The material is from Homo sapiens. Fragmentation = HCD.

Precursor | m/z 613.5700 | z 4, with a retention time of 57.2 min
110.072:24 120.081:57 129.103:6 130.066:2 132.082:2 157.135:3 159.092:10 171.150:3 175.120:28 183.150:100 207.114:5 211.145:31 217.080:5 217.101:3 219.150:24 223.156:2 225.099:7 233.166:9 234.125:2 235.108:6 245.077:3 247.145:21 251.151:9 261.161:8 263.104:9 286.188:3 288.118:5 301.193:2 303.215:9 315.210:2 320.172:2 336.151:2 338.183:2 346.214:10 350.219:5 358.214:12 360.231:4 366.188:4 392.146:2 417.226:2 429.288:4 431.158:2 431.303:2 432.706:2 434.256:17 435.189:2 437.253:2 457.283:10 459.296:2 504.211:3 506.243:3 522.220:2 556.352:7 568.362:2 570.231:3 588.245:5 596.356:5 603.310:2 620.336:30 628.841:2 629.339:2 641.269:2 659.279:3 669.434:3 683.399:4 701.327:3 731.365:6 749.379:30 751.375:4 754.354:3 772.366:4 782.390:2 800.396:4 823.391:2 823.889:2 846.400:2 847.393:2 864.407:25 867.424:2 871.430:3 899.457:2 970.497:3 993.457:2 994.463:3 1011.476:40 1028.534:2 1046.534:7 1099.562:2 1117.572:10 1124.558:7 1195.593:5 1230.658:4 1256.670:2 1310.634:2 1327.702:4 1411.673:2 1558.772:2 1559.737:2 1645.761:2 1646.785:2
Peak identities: 175.120 [y1] | 303.215 [y2] | 434.256 [y3] | 620.336 [y4] | 749.379 [y5] | 864.407 [y6] | 432.706 [y6 2+] | 1011.476 [y7] | 506.243 [y7 2+] | 1124.558 [y8] | 1195.593 [y9] | 1310.634 [y10] | 1411.673 [y11] | 1645.761 [y13] | 823.391 [y13 2+] | 211.145 [b2] | 358.214 [b3] | 457.283 [b4] | 556.352 [b5] | 669.434 [b6] | 1256.670 [b11] | 628.841 [b11 2+] | 1327.702 [b12] | 286.188 [y2-NH3] | 417.226 [y3-NH3] | 603.310 [y4-NH3] | 731.365 [y5-H2O] | 366.188 [y5-H2O 2+] | 846.400 [y6-H2O] | 993.457 [y7-H2O] | 183.150 [a2] | 429.288 [a4] | 207.114 [int. SF-CO] | 219.150 [int. FV-CO] | 223.156 [int. LH-CO] | 225.099 [int. HS] | 233.166 [int. IF-CO] | 235.108 [int. SF] | 245.077 [int. DE] | 247.145 [int. FV] | 251.151 [int. LH] | 261.161 [int. IF] | 263.104 [int. FD] | 288.118 [int. TDA] | 320.172 [int. LHS-H2O] | 338.183 [int. LHS] | 346.214 [int. FVV] | 350.219 [int. VLH] | 360.231 [int. IFV] | 392.146 [int. FDE] | 431.158 [int. DEW] | 435.189 [int. FTDA] | 437.253 [int. VLHS] | 459.296 [int. IFVV] | 110.072 [immonium H] | 120.081 [immonium F] | 159.092 [immonium W] | 629.339 [b11 2+ isotope] | 823.889 [y13 2+ isotope] | 994.463 [y7-H2O isotope]
Proposed peptides:
#1 PIFVVLHSFTDAIFDEWMKR [99%]
Mass error: +2.1 ppm
Intensity explained: 83%
Bonds covered: 17 of 19
Source protein: L-dopachrome tautomerase (DCT, P40126)
Taxon: Homo sapiens
Neutral mass: 2450.251 Da
Order not fixed by the main ion series: P1-I2, S8-F9